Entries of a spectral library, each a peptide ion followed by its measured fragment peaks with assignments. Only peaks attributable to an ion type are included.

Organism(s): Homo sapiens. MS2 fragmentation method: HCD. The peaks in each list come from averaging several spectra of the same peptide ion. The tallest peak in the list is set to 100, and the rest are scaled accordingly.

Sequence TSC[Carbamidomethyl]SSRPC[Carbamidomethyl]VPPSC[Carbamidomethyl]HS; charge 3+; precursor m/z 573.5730
110.072 30 Imm-H
133.043 29 Imm-C(cam)
161.092 58 a2
189.087 29 b2
225.099 7 y2-18
243.109 26 y2
248.070 8 internal-SC[Carbamidomethyl]
258.091 5 internal-PC[Carbamidomethyl]
298.098 5 internal-C[Carbamidomethyl]H
331.108 8 b3-18
342.642 39 y6^2
385.130 4 y3-18
403.140 9 y3
442.174 8 internal-PPSC[Carbamidomethyl]
468.689 6 b8^2
490.173 4 y4
491.205 8 internal-C[Carbamidomethyl]SSR
569.216 5 y5-18
579.235 8 internal-PPSC[Carbamidomethyl]H
587.225 36 y5
642.287 11 y11^2
642.786 11 y11^2 isotope
666.264 8 y6-18
676.798 6 y12-18^2
677.299 8 y12-18^2 isotope
679.287 5 b6
684.278 100 y6
685.801 37 y12^2
756.814 11 y13-18^2
757.305 11 y13-17^2
765.817 43 y13^2
766.318 53 y13^2 isotope
800.328 8 y14-18^2
809.334 13 y14^2
908.384 2 a8
936.372 9 b8
1007.442 12 a9
1035.443 8 b9
1040.430 4 y9
Assignment confidence: confident, 99%